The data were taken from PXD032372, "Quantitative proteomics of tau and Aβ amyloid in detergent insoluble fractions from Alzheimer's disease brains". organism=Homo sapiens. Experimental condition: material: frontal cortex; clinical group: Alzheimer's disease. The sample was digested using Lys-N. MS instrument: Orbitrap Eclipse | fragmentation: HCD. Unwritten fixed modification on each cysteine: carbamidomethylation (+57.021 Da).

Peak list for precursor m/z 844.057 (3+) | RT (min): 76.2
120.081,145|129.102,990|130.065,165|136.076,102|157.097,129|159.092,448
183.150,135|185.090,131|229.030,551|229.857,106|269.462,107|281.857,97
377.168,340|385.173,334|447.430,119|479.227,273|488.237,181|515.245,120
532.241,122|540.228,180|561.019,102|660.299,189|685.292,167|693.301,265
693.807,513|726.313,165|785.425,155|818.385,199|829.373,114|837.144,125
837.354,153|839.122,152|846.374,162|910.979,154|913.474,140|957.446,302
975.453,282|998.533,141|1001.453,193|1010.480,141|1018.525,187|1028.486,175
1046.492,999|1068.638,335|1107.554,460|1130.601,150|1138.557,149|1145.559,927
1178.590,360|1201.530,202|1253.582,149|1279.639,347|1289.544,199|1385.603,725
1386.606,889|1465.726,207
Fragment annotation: [(377.17, "y3"), (540.23, "y4"), (726.31, "y5"), (1001.45, "y7"), (1201.53, "y9"), (1385.60, "y11"), (693.30, "y11^2"), (975.45, "b9"), (488.24, "b9^2"), (1046.49, "b10"), (1145.56, "b11"), (837.35, "y6-NH3"), (957.45, "b9-H2O"), (479.23, "b9-H2O^2"), (1028.49, "b10-H2O"), (515.25, "b10-NH3^2"), (157.10, "int PS-CO"), (185.09, "int PS"), (385.17, "int PSAE"), (532.24, "int PSAEF"), (660.30, "int PSAEFQ"), (120.08, "Imm-F"), (136.08, "Imm-Y"), (159.09, "Imm-W"), (1386.61, "y11 M+1")]
Proposed peptide: KGTLQCEASAVPSAEFQWYKDD (0.90)
PTMs: only the fixed ones
Molecular formula: C111H164N28O38S
Backbone bonds with an ion: 8 of 21
From protein: Neurotrimin (NTM, Q9P121)
Measured neutral mass: 2529.149 Da
Residues the ladder does not order: K1-S9, P12-S13, A14-E15, F16-Q17, K20-D22